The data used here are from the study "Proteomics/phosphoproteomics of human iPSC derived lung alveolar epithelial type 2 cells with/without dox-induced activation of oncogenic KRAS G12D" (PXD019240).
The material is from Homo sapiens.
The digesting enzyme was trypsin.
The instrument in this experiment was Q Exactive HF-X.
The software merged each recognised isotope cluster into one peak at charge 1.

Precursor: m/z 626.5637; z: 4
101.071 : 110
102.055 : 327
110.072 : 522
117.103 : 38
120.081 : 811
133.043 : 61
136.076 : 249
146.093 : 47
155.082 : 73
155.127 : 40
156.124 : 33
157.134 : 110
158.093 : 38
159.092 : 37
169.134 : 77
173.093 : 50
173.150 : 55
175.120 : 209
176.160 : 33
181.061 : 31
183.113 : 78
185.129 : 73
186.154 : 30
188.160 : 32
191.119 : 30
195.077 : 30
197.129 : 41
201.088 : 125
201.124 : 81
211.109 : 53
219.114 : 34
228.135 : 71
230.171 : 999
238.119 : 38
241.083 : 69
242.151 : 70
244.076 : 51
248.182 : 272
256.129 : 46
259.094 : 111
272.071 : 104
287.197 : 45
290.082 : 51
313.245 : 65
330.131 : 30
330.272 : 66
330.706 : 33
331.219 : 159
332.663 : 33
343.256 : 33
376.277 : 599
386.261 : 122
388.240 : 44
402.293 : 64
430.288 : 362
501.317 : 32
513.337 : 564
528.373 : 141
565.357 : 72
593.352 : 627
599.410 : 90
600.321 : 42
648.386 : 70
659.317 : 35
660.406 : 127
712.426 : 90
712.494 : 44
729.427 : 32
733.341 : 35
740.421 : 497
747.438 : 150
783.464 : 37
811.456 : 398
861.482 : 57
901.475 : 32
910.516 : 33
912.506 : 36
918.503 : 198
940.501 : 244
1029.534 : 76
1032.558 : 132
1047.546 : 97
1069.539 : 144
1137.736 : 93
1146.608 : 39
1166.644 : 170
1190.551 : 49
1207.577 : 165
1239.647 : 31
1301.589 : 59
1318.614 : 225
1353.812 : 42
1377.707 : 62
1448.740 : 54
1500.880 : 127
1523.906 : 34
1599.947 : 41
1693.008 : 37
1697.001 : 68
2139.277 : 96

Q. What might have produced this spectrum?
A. [+229.1629]-TVYFAEEVQC[+57.0215]EGNSFHK[+229.1629]
Est. probability: 0.99

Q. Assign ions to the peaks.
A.
y1 376.277
y2 513.337
y3 660.406
y3++ 330.706
y4 747.438
y5 861.482
y6 918.503
y7 1047.546
y8 1207.577
b1 331.219
b2 430.288
b3 593.352
b4 740.421
b5 811.456
b6 940.501
b7 1069.539
y4-H2O 729.427
y6-NH3 901.475
y7-H2O 1029.534
y8-NH3 1190.551
y9-NH3 1318.614
y9-H2O++ 659.317
a2 402.293
a3 565.357
a4 712.426
a5 783.464
a6 912.506
int AE-CO 173.093
int FA-CO 191.119
int AE 201.088
int FA 219.114
int VQ 228.135
int EE-H2O 241.083
int EE 259.094
int C[+57.0215]E-H2O 272.071
int C[+57.0215]E 290.082
int AEE 330.131
Imm-Q 101.071
Imm-E 102.055
Imm-H 110.072
Imm-F 120.081
Imm-C(cam) 133.043
Imm-Y 136.076
cleaved tag 230.171

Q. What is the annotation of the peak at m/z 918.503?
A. The identity of the m/z 918.503 peak is y6: the last 6 residues (GNSFHK), charge 1+.

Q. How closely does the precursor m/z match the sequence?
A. Compared with the calculated m/z (626.5637), the error amounts to +0.1 ppm.

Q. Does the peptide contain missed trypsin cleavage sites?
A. Count: 0.